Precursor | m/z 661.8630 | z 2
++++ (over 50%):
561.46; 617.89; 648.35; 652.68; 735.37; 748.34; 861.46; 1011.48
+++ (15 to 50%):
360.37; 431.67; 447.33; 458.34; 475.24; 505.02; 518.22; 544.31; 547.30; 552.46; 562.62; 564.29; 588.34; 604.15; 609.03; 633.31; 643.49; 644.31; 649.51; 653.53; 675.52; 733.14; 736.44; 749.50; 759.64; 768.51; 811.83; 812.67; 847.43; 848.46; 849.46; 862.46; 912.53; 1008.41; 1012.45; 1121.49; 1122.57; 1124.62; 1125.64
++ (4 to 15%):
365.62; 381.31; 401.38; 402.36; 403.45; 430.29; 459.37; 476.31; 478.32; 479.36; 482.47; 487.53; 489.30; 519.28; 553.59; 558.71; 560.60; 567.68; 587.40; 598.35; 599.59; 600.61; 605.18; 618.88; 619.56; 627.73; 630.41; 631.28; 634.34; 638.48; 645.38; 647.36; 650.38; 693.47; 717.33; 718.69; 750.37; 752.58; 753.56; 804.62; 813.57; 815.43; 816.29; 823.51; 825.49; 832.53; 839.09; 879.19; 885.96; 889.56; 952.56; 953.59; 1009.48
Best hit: VVIYISGDVTEK - confident, 99%
Mods: none
Chemical formula: C60H99N13O20
Explained intensity: 28%
Precursor neutral mass: 1321.711 Da
Residues the ladder does not order: G7-D8, V9-K12
Ion assignments: y4 = 476.31 | y6 = 648.35 | y7 = 735.37 | y8 = 848.46 | y9 = 1011.48 | y10 = 1124.62 | b4 = 475.24 | b5 = 588.34 | b6 = 675.52 | b8 = 847.43 | y6-NH3 = 631.28 | y7-H2O = 717.33 | a4 = 447.33 | prec-H2O 2+ = 652.68 | y7 isotope = 736.44 | y8 isotope = 849.46 | y9 isotope = 1012.45 | y10 isotope = 1125.64

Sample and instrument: Species listed for the study: Bathymodiolus thermophilus and Bathymodiolus azoricus. Sample conditions: material: gill tissue. Cleaved with trypsin. MS2 resolution: low (0.5 m/z tolerance).